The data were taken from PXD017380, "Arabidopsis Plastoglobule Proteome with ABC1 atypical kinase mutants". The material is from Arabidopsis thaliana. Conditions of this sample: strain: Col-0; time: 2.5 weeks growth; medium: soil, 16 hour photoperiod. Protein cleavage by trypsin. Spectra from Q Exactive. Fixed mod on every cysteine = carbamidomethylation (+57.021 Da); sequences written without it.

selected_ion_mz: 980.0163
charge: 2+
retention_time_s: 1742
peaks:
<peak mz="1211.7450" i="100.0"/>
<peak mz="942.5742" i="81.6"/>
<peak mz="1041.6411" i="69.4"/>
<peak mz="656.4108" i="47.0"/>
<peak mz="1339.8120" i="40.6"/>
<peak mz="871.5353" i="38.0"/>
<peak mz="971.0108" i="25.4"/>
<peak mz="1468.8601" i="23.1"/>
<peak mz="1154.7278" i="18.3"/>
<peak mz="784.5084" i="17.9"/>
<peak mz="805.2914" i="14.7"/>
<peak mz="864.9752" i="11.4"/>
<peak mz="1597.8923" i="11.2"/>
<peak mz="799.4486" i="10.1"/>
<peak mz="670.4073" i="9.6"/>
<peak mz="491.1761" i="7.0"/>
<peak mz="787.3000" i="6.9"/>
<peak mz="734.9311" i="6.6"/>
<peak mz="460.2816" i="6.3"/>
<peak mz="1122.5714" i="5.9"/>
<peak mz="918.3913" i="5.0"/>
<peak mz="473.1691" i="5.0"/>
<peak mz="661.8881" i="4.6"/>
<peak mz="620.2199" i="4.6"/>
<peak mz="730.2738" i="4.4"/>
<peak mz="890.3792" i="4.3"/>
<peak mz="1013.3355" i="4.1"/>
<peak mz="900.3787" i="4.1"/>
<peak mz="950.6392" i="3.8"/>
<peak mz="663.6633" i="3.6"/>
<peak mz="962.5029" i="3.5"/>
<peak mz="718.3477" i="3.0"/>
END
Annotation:
y4: 460.2816
y6 +PV: 656.4108
y7 +K: 784.5084
y8 +S: 871.5353
y9 +A: 942.5742
y10 +V: 1041.6411
y11 +L: 1154.7278
y12 +G: 1211.7450
y13 +Q: 1339.8120
y13++: 670.4073
y14 +E: 1468.8601
y14++: 734.9311
y15 +E: 1597.8923
y15++: 799.4486
y16++ +M: 864.9752
b4: 491.1761
b5 +E: 620.2199
b7 +QG: 805.2914
b8 +L: 918.3913
y13-NH3++: 661.8881
b4-H2O: 473.1691
b6-H2O: 730.2738
b7-H2O: 787.3000
b8-H2O: 900.3787
p-H2O++: 971.0108
Hits:
#1 ETMEEQGLVASKPVAITR: 99%
Share of listed intensity explained: 95%
Bonds covered: 12 of 17
Neutral mass: 1958.018 Da
Order not fixed by the main ion series: E1-T2, P13-V14, A15-R18